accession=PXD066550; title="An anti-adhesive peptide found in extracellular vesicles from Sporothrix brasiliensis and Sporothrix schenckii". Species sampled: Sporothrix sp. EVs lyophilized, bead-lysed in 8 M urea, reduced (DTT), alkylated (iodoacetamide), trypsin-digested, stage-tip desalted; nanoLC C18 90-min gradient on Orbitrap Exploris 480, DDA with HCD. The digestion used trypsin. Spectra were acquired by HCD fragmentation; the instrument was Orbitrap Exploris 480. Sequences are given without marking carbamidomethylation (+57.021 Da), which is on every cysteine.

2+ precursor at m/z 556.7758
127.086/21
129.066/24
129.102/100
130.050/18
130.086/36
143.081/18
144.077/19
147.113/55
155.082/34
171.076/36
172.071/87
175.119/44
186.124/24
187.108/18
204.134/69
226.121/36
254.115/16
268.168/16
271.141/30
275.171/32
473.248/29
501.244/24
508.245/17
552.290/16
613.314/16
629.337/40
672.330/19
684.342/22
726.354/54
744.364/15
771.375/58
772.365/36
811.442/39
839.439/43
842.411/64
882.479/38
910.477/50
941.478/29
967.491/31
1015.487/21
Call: [Carbamyl]-QVASATEHAR
Conf.: 0.75
Competing matches: something else 0.25
Fragment matches:
m/z 144.077: a1
m/z 172.071: b1
m/z 175.119: y1
m/z 254.115: b2-NH3
m/z 271.141: b2
m/z 684.342: y6
m/z 771.375: y7
m/z 842.411: y8
m/z 941.478: y9